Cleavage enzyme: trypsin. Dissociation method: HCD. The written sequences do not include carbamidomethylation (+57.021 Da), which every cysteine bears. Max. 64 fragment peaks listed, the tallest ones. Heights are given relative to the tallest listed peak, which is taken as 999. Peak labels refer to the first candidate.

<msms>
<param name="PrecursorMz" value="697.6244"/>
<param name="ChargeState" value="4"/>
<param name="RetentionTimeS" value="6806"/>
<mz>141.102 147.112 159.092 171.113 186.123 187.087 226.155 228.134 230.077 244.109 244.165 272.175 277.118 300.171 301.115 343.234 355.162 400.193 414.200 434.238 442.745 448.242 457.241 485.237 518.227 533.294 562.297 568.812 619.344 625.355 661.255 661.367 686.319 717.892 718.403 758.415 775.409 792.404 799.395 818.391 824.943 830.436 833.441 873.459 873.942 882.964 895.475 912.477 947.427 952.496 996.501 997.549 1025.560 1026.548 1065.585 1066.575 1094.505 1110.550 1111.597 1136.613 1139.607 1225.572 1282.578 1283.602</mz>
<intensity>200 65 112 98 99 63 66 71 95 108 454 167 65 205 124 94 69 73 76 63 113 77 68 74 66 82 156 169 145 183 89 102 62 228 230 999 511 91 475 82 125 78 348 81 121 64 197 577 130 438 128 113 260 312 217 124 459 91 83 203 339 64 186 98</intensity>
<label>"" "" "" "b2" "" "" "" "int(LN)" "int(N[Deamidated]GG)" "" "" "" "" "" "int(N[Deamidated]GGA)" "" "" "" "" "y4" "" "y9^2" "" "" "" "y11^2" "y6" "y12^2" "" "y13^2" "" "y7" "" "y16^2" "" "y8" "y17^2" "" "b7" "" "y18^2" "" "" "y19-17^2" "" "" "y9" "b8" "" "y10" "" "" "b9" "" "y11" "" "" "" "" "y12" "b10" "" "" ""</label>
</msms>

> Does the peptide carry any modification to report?
Yes, deamidation on N12.

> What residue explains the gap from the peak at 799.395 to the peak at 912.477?
It works out to 113.082, which fits leucine or isoleucine (L/I) (residue mass 113.084).

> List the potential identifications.
- IGEIRDDILNVN[Deamidated]GGAIALGHPVGATGTR	98%

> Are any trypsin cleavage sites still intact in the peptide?
After R5; 1 in total.